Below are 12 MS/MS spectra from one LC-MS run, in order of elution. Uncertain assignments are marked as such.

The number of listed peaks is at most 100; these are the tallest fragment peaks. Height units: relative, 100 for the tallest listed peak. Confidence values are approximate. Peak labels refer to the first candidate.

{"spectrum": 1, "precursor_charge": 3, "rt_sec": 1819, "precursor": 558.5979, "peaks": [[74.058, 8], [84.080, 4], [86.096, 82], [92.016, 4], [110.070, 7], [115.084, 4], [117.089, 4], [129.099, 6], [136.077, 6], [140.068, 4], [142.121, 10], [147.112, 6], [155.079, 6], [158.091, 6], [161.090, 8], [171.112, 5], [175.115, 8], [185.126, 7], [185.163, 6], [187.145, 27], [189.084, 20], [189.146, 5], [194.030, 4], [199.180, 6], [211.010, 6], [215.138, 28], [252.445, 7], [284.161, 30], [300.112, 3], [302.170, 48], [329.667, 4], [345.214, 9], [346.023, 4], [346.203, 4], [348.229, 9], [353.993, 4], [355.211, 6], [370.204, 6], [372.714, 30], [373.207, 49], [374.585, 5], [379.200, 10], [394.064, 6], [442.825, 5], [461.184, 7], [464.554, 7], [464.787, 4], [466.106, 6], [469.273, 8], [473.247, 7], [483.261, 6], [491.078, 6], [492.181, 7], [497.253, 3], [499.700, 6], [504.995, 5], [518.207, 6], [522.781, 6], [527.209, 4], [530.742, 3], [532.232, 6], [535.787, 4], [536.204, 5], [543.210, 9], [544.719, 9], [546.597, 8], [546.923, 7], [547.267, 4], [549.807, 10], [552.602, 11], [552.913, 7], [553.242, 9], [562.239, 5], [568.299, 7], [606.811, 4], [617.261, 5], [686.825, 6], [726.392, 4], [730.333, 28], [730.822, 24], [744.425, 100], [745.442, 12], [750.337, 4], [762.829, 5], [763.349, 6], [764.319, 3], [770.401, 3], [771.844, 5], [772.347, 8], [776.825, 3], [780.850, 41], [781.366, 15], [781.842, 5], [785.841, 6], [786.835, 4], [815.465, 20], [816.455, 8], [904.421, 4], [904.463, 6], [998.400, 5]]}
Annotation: none made
Candidate: unknown

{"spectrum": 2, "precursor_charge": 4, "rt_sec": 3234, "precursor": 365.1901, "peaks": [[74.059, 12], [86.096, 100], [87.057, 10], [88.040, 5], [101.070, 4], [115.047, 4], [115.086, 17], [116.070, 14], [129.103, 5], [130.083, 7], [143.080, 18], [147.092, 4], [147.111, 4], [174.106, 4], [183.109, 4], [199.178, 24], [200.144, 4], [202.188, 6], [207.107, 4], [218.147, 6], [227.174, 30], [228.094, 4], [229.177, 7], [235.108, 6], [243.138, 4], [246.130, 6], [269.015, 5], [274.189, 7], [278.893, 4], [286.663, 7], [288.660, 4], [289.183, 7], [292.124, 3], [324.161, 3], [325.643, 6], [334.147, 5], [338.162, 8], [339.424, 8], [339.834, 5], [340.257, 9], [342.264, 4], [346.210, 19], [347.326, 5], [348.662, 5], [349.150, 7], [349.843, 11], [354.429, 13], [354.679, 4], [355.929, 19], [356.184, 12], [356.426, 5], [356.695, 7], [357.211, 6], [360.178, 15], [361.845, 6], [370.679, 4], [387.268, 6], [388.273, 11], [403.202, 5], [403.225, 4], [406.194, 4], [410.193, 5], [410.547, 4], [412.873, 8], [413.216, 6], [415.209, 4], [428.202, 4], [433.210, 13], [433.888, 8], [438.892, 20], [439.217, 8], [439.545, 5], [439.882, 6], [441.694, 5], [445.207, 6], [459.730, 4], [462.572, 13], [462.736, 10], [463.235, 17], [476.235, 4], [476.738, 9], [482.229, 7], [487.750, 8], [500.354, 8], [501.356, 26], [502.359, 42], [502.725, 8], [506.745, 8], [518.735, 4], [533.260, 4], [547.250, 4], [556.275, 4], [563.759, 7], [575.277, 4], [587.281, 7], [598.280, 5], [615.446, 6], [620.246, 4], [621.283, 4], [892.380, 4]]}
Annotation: none made
Candidate: unassigned

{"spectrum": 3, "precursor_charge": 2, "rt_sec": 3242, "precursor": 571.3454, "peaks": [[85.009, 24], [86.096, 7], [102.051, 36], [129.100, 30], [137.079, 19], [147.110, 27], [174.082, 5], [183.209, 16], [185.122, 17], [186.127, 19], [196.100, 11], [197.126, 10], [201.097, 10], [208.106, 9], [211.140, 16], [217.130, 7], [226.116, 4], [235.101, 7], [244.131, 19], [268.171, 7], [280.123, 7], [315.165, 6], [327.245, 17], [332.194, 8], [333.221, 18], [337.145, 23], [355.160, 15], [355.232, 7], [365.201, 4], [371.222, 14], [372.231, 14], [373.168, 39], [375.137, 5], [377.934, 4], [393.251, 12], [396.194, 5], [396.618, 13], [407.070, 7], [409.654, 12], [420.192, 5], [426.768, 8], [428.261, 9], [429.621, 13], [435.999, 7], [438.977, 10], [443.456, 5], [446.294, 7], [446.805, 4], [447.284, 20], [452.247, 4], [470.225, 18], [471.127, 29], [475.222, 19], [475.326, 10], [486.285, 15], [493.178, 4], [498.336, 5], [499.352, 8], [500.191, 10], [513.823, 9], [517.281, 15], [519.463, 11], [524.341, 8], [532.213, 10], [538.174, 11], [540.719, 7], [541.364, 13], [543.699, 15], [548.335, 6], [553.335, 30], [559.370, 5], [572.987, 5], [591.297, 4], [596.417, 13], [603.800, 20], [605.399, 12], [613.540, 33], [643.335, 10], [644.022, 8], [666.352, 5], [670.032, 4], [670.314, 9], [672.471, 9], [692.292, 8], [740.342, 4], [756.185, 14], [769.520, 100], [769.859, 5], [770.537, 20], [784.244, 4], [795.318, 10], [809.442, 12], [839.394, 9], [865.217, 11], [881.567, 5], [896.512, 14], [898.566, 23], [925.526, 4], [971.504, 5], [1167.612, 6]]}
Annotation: 446.294 y4+; 672.471 y6+ +IL; 769.520 y7+ +P; 898.566 y8+ +E; 513.823 y9++ +K; 244.131 b2+ +[+27.9949]-SK; 373.168 b3+ +E; 470.225 b4+ +P; 896.512 b8+; 541.364 y5-H2O+; 226.116 b2-H2O+; 355.160 b3-H2O+; 86.096 imm(L/I)
Candidate: [+27.9949]-SKEPILLSVK
Est. probability: 80%
Other candidates: S[+27.9949]KEPILLSVK [10%]
Positional isomers that this scan does not fully resolve.
Source protein: Histone deacetylase HDT1 (L484_003291, W9R3F0)

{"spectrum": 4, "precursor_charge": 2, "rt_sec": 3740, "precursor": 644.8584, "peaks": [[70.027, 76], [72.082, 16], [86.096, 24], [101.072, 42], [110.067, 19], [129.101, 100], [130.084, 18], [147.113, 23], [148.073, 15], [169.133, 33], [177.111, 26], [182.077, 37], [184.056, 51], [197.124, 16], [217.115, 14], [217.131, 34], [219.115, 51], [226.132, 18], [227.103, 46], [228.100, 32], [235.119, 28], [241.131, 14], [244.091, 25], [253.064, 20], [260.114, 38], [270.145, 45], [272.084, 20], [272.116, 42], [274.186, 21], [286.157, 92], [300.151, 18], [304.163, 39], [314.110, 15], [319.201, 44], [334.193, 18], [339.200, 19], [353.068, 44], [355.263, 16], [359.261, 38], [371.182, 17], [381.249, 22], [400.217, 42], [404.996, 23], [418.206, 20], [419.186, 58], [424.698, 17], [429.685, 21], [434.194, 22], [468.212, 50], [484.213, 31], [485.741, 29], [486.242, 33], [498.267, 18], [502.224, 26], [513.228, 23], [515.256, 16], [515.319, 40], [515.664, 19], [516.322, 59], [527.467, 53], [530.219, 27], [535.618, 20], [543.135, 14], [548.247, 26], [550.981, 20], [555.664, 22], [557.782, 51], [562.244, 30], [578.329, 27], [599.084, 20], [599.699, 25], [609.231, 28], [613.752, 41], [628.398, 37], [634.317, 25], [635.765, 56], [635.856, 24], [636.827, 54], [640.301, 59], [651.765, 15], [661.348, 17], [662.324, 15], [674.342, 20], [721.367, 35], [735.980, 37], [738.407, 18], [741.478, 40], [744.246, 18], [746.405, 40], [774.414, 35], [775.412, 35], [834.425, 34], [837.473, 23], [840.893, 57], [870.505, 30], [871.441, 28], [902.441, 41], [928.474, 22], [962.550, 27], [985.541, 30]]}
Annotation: 147.113 y1+ +K; 319.201 y3+ +AT; 515.319 y5+ +PV; 628.398 y6+ +I; 741.478 y7+ +I; 870.505 y8+ +E; 985.541 y9+ +D; 304.163 b2+ +FK[+27.9949]; 419.186 b3+ +D; 774.414 b6+ +EII; 871.441 b7+ +P; 129.101 y1-H2O+; 130.084 y1-NH3+; 286.157 b2-H2O+; 530.219 b4-H2O+; 746.405 a6+; 635.856 parent-H2O++; 72.082 imm(V); 86.096 imm(L/I); 775.412 b6+ 13C
Candidate: FK[+27.9949]DEIIPVATK
Est. probability: 75%
Other candidates: [+27.9949]-FKDEIIPVATK [15%]
Positional isomers that this scan does not fully resolve.
Source protein: acetyl-CoA C-acyltransferase (L484_017921, W9RJR4)

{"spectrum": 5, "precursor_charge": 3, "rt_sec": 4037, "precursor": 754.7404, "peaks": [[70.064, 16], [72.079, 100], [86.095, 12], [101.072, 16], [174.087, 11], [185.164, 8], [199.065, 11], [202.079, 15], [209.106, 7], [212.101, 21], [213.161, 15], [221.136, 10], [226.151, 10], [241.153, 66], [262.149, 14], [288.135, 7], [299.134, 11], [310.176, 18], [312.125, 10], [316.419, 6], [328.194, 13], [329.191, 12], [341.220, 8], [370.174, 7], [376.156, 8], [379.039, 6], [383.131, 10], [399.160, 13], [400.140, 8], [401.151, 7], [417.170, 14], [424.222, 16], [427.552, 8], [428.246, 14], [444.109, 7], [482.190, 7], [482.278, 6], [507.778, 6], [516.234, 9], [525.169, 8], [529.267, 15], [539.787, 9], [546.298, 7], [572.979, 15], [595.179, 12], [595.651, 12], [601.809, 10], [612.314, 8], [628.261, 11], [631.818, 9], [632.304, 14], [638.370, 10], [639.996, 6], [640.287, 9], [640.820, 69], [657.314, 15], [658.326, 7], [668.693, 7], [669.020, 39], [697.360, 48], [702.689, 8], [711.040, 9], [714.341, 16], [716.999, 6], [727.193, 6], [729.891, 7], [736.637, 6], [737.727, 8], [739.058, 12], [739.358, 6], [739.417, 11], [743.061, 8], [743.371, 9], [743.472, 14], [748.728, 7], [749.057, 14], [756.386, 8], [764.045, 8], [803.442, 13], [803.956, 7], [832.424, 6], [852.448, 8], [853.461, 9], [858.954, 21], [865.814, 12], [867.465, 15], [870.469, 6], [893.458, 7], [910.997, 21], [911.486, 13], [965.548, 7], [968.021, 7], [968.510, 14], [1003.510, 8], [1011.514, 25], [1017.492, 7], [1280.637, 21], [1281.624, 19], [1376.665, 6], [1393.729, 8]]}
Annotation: 482.278 y4+; 638.370 y6+ +VG; 739.417 y7+ +T; 853.461 y8+ +N; 1280.637 y12+; 640.820 y12++; 1393.729 y13+ +L; 697.360 y13++; 803.442 y15++ +VI; 867.465 y16++ +Q; 910.997 y17++ +S; 968.021 y18++ +N; 1011.514 y19++ +S; 241.153 b2+ +[+27.9949]-LV; 529.267 b5+ +SNS; 657.314 b6+ +Q; 756.386 b7+ +V; 631.818 y12-H2O++; 632.304 y12-NH3++; 1376.665 y13-NH3+; 858.954 y16-NH3++; 310.176 b3-H2O+; 424.222 b4-H2O+; 640.287 b6-NH3+; 739.358 b7-NH3+; 852.448 b8-NH3+; 965.548 b9-NH3+; 213.161 a2+; 748.728 parent-H2O+++; 749.057 parent-NH3+++; 174.087 internal SN-CO; 202.079 internal SN; 212.101 internal PN; 299.134 internal PNS; 341.220 internal QVI; 417.170 internal SNSQ; 428.246 internal SQVI; 70.064 imm(P); 72.079 imm(V); 86.095 imm(L/I); 101.072 imm(Q)
Candidate: [+27.9949]-LVSNSQVILPNSENTVGGHLR
Est. probability: 65%

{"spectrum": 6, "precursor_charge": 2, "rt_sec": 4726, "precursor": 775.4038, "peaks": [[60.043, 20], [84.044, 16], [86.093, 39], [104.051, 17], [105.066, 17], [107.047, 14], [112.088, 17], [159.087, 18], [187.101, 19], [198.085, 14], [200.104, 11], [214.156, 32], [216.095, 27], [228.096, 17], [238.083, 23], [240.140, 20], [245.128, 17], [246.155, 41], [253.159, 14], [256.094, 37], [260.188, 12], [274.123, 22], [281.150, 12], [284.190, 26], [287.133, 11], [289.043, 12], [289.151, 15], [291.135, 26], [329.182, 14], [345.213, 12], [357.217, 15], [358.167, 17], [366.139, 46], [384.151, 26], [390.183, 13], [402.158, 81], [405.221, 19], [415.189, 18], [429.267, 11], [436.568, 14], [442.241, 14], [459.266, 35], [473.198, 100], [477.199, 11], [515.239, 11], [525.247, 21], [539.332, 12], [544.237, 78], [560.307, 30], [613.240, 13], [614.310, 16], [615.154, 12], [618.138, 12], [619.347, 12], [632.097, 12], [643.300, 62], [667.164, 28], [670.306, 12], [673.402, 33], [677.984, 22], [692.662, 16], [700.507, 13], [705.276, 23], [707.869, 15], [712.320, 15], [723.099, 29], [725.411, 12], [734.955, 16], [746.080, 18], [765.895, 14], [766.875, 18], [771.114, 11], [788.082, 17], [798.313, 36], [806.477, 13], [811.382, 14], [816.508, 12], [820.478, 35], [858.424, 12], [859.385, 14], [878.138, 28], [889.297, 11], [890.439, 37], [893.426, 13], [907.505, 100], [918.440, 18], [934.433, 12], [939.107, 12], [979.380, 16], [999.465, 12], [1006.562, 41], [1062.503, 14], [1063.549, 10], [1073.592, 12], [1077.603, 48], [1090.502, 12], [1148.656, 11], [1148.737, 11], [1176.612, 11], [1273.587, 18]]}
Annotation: 246.155 y2+ +AR; 459.266 y4+ +NV; 560.307 y5+ +T; 673.402 y6+ +L; 820.478 y7+ +F; 907.505 y8+ +S; 1006.562 y9+ +V; 1077.603 y10+ +A; 1148.656 y11+ +A; 402.158 b4+; 473.198 b5+ +A; 544.237 b6+ +A; 643.300 b7+ +V; 442.241 y4-NH3+; 256.094 b3-H2O+; 384.151 b4-H2O+; 712.320 b8-H2O+; 859.385 b9-H2O+; 766.875 parent-NH3++; 329.182 internal LTN; 84.044 imm(Q-NH3); 112.088 imm(R-NH3)
Candidate: [+27.9949]-GSTQAAVSFLTNVAR
Est. probability: 85%
Molecular formula: C66H108N20O23; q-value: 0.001; Source protein: Prohibitin (L484_017655, W9S8G3)

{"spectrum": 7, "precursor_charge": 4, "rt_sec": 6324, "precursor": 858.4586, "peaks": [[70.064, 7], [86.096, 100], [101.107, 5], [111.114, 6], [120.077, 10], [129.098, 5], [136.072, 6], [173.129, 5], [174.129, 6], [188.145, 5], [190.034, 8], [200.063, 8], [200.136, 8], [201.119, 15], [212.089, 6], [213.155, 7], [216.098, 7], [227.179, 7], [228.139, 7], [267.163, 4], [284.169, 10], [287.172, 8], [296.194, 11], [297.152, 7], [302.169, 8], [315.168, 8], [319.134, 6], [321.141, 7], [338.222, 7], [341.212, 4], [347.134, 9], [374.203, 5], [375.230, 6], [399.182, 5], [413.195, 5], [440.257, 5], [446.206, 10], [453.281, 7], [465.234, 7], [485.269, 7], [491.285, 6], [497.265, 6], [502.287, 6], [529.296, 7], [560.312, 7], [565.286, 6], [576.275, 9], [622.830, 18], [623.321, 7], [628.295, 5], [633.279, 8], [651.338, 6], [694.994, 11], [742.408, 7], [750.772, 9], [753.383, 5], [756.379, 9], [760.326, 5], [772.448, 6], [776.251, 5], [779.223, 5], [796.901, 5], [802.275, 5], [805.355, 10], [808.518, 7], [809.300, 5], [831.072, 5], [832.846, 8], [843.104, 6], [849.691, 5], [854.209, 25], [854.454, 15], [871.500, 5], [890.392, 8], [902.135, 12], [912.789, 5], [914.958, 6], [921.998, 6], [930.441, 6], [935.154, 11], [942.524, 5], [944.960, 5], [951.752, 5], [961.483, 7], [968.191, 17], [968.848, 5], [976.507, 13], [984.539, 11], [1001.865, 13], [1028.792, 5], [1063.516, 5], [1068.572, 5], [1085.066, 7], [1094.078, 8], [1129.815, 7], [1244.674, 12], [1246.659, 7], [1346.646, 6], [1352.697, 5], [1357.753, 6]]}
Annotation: 622.830 y10++; 565.286 b10++; 1094.078 b20++; 854.454 y7-NH3+; 413.195 b7-NH3++; 1085.066 b20-H2O++; 854.209 parent-NH3++++; 70.064 imm(P); 86.096 imm(L/I); 101.107 imm(K)
Candidate: RPPFPSC[+57.0215]SLSLSLASFTKPLGC[+57.0215]RKWPPTSR
Est. probability: 30%

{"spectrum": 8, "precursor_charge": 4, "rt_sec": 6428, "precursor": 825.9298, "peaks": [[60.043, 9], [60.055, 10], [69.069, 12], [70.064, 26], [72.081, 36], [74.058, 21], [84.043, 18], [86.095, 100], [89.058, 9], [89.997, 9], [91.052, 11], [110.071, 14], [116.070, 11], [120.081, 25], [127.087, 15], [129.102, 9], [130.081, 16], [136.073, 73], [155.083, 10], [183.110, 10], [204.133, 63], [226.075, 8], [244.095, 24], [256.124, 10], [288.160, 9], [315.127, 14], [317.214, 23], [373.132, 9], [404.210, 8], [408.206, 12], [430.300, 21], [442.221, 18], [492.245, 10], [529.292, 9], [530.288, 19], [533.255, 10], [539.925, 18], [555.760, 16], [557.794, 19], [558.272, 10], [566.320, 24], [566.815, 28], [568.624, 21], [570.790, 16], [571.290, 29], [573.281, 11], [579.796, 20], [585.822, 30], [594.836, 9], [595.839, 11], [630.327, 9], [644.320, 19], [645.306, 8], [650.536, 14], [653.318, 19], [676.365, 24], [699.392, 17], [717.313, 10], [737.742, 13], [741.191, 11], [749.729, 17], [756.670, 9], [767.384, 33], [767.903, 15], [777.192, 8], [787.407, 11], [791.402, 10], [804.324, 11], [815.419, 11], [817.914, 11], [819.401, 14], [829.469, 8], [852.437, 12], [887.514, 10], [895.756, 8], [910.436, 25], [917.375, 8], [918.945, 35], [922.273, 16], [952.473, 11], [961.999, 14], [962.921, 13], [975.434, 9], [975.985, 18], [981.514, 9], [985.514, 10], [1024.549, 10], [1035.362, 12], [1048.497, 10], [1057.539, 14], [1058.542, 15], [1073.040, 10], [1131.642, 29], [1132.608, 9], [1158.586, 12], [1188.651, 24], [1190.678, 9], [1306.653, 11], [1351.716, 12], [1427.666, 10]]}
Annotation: 204.133 y2+ +GK; 317.214 y3+ +L; 430.300 y4+ +L; 887.514 y8+; 1131.642 y10+ +PF; 566.320 y10++; 1188.651 y11+ +G; 594.836 y11++; 1351.716 y12+ +Y; 676.365 y12++; 529.292 b4+; 699.392 b6+ +AV; 1057.539 b10+; 1158.586 b11+ +T; 579.796 b11++; 767.384 b14++ +FLD; 817.914 b15++ +T; 918.945 b17++ +SD; 129.102 y1-H2O+; 585.822 y11-H2O++; 442.221 b8-H2O++; 570.790 b11-H2O++; 644.320 b12-H2O++; 1427.666 b26-NH3++; 60.043 imm(S); 70.064 imm(P); 72.081 imm(V); 84.043 imm(E-H2O); 86.095 imm(L/I); 110.071 imm(H); 120.081 imm(F); 136.073 imm(Y); 1058.542 b10+ 13C
Candidate: [+27.9949]-LIHHAVDSGVTFLDTSDLYGPFTNEILLGK
Est. probability: 25%

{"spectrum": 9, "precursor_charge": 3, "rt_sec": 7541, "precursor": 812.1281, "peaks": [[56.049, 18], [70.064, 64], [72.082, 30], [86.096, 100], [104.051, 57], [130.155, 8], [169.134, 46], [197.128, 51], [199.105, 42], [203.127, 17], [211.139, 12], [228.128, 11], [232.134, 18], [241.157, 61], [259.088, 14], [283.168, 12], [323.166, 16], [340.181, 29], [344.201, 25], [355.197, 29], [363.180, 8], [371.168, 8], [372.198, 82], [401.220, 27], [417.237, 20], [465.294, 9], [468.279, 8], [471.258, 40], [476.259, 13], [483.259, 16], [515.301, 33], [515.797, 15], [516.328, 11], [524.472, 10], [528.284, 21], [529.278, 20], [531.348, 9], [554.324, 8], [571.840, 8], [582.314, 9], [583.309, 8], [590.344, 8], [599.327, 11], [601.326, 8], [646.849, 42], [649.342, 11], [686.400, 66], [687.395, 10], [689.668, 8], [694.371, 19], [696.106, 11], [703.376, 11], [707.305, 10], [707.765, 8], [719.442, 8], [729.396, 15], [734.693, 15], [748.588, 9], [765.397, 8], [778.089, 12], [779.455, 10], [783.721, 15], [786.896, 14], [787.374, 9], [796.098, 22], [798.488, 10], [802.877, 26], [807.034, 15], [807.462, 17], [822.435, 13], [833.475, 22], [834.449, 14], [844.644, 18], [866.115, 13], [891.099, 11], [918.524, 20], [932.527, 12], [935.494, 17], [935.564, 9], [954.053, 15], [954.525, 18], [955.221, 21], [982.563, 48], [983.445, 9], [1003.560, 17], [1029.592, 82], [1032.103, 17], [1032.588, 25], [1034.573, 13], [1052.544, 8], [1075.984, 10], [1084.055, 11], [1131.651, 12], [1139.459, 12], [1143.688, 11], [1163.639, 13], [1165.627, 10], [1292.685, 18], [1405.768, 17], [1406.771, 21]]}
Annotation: 363.180 y3+ +MGR; 476.259 y4+ +L; 686.400 y6+ +PL; 833.475 y7+ +F; 417.237 y7++; 932.527 y8+ +V; 1029.592 y9+ +P; 515.301 y9++; 571.840 y10++ +L; 918.524 y16++; 954.053 y17++ +A; 982.563 y18++ +G; 1032.103 y19++ +V; 241.157 b2+ +[+27.9949]-LV; 372.198 b3+ +M; 471.258 b4+ +V; 528.284 b5+ +G; 599.327 b6+ +A; 1163.639 b11+; 1292.685 b12+ +E; 646.849 b12++; 1405.768 b13+ +L; 935.494 b9-H2O+; 344.201 a3+; 169.134 internal PV-CO; 197.128 internal PV; 355.197 internal PEK; 468.279 internal EKPL; 70.064 imm(P); 72.082 imm(V); 86.096 imm(L/I); 104.051 imm(M); 1406.771 b13+ 13C
Candidate: [+27.9949]-LVMVGAPEKPLELPVFPLLMGR
Est. probability: 80%

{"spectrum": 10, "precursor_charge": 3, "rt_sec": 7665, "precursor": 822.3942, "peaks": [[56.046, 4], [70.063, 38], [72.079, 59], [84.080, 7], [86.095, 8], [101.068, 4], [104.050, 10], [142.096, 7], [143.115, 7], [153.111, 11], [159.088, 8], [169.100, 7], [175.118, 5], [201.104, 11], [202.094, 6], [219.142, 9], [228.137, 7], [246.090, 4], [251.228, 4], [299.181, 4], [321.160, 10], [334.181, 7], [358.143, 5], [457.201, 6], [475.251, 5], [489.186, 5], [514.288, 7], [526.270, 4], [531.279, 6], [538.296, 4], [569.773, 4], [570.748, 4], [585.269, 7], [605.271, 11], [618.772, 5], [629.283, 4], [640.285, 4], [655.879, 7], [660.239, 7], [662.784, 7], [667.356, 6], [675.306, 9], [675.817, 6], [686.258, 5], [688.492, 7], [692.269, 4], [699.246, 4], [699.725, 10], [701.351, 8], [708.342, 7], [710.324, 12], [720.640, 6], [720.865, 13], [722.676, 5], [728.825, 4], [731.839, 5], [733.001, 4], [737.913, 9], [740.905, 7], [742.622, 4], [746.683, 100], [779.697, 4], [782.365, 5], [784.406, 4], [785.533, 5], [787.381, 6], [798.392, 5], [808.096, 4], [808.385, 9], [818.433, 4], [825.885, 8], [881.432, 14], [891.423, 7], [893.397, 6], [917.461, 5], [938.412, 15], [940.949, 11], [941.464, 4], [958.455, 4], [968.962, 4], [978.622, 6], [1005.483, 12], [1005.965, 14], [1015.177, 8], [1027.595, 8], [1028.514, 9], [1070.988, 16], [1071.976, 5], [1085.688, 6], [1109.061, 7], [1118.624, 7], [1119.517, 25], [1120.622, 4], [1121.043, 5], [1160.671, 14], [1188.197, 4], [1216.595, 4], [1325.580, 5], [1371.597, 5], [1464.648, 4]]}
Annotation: 175.118 y1+ +R; 538.296 y4+ +YTV; 782.365 y6+ +DE; 881.432 y7+ +V; 1028.514 y8+ +F; 618.772 y10++ +GE[+21.9819]; 825.885 y14++; 891.423 y15++ +M; 940.949 y16++ +V; 1005.483 y17++ +E; 1070.988 y18++ +M; 1119.517 y19++ +P; 746.683 y19+++; 779.697 y20+++ +V; 228.137 b3+ +AGV; 585.269 b6+ +PME; 731.839 y12-H2O++; 358.143 internal PME; 70.063 imm(P); 72.079 imm(V); 86.095 imm(L/I); 104.050 imm(M)
Candidate: AGVPMEVMGLMLGEFVDEYTVR with a sodium ion in place of a proton (+21.982 Da) (unlocalised)
Est. probability: 90%
Source protein: 26S proteasome non-ATPase regulatory subunit 14 (L484_003377, W9R085)

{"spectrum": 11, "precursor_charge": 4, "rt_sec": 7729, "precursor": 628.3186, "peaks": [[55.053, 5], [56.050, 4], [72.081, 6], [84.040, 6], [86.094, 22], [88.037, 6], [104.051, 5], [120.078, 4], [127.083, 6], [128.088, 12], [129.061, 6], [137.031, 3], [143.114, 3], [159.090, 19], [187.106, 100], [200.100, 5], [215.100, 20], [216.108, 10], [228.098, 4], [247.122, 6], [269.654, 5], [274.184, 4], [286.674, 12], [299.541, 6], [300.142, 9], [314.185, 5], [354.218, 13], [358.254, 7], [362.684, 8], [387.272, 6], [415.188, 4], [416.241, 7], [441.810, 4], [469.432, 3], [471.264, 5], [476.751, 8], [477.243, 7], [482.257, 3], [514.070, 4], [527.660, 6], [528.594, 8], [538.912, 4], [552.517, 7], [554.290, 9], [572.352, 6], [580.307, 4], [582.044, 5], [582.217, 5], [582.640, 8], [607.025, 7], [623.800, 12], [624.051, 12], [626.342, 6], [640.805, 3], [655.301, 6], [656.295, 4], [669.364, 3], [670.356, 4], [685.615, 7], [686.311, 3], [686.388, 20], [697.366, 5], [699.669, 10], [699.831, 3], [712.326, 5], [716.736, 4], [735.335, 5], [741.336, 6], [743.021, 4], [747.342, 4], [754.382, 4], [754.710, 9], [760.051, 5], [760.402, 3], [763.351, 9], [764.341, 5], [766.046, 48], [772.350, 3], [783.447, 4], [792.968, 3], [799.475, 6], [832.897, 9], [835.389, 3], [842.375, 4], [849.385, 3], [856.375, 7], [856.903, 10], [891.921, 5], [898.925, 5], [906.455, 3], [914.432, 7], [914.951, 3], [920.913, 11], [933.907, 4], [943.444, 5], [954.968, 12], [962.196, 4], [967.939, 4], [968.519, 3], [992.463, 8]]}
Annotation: 274.184 y2+ +VR; 387.272 y3+ +I; 572.352 y5+ +GQ; 286.674 y5++; 686.388 y6+ +N; 799.475 y7+ +I; 640.805 y11++; 914.432 y16++; 992.463 y18++ +VG; 215.100 b2+ +DV; 626.342 b6+; 669.364 y6-NH3+; 968.519 y8-NH3+; 88.037 a1+; 187.106 a2+; 623.800 parent-H2O++++; 624.051 parent-NH3++++; 72.081 imm(V); 86.094 imm(L/I); 120.078 imm(F); 159.090 imm(W)
Candidate: DVAQLVGFLATDAGEWINGQIVR + a potassium ion in place of a proton (+37.956 Da) (site open)
Est. probability: 40%

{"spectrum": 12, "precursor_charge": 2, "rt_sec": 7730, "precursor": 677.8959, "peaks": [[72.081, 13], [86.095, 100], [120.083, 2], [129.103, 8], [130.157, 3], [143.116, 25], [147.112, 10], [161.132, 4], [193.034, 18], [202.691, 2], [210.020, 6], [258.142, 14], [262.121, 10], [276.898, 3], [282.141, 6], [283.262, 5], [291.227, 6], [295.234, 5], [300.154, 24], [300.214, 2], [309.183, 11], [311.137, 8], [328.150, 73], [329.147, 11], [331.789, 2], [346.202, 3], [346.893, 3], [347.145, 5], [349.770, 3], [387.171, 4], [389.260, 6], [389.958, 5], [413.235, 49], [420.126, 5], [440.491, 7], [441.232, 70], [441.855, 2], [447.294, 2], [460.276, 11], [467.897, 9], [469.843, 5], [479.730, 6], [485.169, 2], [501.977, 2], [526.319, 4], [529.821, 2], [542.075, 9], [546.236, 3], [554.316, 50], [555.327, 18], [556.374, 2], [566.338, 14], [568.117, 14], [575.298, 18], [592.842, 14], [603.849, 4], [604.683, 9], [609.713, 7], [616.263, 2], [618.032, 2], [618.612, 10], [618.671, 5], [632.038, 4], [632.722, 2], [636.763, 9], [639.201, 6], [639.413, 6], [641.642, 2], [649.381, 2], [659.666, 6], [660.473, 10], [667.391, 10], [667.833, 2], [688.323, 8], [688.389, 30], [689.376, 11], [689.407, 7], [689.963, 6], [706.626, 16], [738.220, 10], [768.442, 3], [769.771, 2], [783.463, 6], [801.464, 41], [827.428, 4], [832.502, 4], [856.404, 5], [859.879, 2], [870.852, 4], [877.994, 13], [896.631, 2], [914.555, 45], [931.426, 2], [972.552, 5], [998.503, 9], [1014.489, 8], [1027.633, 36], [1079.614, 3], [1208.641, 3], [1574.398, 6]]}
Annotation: 147.112 y1+ +K; 460.276 y4+ +AIE; 575.298 y5+ +D; 688.389 y6+ +I; 801.464 y7+ +L; 914.555 y8+ +L; 1027.633 y9+ +I; 328.150 b3+ +[+27.9949]-EGL; 441.232 b4+ +I; 554.316 b5+ +L; 667.391 b6+ +L; 1079.614 b10+; 129.103 y1-H2O+; 258.142 y2-H2O+; 783.463 y7-H2O+; 649.381 b6-H2O+; 300.154 a3+; 413.235 a4+; 526.319 a5+; 86.095 imm(L/I)
Candidate: [+27.9949]-EGLILLIDAIEK
Est. probability: 90%
Molecular formula: C62H107N13O20; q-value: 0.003; Source protein: phosphopyruvate hydratase (L484_004312, W9SEQ1)

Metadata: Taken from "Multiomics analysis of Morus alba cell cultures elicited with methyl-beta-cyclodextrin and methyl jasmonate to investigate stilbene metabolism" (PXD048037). The specimen is from Morus alba. Proteolysis: trypsin. How were the spectra acquired? On 6550 iFunnel Q-TOF LC/MS, using CID.